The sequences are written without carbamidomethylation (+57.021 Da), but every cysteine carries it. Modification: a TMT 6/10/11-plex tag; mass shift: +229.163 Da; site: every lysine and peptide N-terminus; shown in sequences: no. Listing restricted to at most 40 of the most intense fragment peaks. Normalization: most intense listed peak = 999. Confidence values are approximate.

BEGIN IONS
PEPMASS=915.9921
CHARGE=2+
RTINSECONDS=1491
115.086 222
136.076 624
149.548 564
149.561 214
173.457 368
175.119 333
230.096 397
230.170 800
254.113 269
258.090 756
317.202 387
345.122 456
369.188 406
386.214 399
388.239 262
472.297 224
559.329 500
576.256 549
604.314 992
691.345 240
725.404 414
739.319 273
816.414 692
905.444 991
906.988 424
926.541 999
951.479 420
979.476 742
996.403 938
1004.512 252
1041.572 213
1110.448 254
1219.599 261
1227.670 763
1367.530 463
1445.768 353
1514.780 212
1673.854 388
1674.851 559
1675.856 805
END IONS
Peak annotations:
- 175.119: y1 +R
- 386.214: y3 +PN
- 926.541: y8
- 1041.572: y9 +D
- 1227.670: y11 +SV
- 1514.780: y14 +ATD
- 317.202: b1 +S
- 388.239: b2 +A
- 604.314: b4 +TD
- 691.345: b5 +S
- 905.444: b7 +VD
- 1004.512: b8 +V
- 1219.599: b10 +QS
- 1445.768: b12 +IL
- 369.188: y3-NH3
- 906.988: precursor-H2O++
- 230.170: whole tag
Plausible peptides:
- SATDSVDVQSILPNR | confident, 99%
Formula: C74[13C]4H132N21[15N]O28
Monoisotopic mass: 1829.9686 Da
Explained intensity: 43%
Bond coverage: 10 of 14
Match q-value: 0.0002
Observed mass: 1829.970 Da

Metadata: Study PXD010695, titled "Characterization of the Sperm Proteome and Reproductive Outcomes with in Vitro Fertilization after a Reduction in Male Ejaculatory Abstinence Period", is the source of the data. Sample organism: Homo sapiens. Sample details: material: sperm from semen; clinical group: normal. Proteolysis: trypsin. Which instrument and fragmentation? Orbitrap Fusion and HCD.